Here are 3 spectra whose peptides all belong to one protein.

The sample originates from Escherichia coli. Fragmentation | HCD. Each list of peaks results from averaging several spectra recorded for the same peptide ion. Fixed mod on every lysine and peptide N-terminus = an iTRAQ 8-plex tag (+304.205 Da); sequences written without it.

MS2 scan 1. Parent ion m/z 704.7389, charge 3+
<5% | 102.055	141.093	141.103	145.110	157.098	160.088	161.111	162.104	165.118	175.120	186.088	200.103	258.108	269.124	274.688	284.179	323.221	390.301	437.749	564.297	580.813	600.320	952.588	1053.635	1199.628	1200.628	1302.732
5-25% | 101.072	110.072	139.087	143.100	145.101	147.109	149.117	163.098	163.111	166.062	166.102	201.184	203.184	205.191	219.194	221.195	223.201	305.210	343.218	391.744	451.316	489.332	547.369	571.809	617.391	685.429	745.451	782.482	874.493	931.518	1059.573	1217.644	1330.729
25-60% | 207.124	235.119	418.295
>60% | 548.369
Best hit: LAQQEGQTGLPHPK (confident, 99%)
Annotation:
Q immonium 101.072
E immonium 102.055
H immonium 110.072
internal GQ 186.088
internal AQ 200.103
internal PH-CO 207.124
internal PH 235.119
internal QE 258.108
y2^2 274.688
intact tag 305.210
y3^2 343.218
a1 390.301
y4^2 391.744
b1 418.295
y1 451.316
b2 489.332
y2 548.369
b3 617.391
y3 685.429
b4 745.451
y4 782.482
b5 874.493
b6 931.518
y6 952.588
y7 1053.635
b7 1059.573
b9-H2O 1199.628
b9-H2O M+1 1200.628
b9 1217.644
a10 1302.732
b10 1330.729

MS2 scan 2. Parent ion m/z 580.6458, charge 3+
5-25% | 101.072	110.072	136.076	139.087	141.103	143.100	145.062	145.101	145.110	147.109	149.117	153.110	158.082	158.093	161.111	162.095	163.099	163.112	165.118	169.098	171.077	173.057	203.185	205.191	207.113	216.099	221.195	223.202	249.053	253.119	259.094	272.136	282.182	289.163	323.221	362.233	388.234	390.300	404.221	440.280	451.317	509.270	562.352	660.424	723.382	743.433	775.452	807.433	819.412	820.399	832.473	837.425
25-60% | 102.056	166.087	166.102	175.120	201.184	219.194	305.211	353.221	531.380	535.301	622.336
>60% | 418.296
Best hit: LLEN[Deamidated]GANTSFVNR (confident, 99%)
Annotation:
E immonium 102.056
y1-NH3 158.093
y1 175.120
y2-NH3 272.136
y2 289.163
intact tag 305.211
y3 388.234
a1 390.300
b1 418.296
b2 531.380
y4 535.301
y5 622.336
b3 660.424
y6 723.382
b4 775.452
y7-H2O 819.412
y7-NH3 820.399
b5 832.473
y7 837.425

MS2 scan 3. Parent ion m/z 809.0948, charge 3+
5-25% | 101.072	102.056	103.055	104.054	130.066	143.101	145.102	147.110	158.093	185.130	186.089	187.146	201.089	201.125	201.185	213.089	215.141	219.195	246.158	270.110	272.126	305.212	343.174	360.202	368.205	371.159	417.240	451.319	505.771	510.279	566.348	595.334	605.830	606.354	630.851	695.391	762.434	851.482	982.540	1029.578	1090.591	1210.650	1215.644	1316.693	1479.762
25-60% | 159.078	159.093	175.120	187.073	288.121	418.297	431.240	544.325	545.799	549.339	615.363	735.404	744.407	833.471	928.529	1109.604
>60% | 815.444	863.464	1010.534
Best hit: LMGEQFVTGETIAEALANAR (confident, 99%)
Annotation:
Q immonium 101.072
E immonium 102.056
M immonium 104.054
y1-NH3 158.093
internal TG 159.078
y1 175.120
internal IA 185.130
internal AN 186.089
internal GE 187.073
internal TI-CO 187.146
internal AE 201.089
internal VT 201.125
internal TI 215.141
y2 246.158
internal TGE-H2O 270.110
internal AEA 272.126
internal TGE 288.121
intact tag 305.212
y3-NH3 343.174
y3 360.202
b1 418.297
y4 431.240
y5 544.325
b2 549.339
y6 615.363
b4 735.404
y7 744.407
y8 815.444
b5 863.464
y9 928.529
a6 982.540
b6 1010.534
y10 1029.578
b7 1109.604
b8 1210.650
y12 1215.644
y13 1316.693
b11-H2O 1479.762

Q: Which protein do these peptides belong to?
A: Bifunctional protein PutA (putA, P09546).

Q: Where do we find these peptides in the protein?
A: LMGEQFVTGETIAEALANAR (254-273), LLENGANTSFVNR (557-569), LAQQEGQTGLPHPK (591-604).

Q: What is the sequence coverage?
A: They account for 47 of the protein's 1320 residues (4%).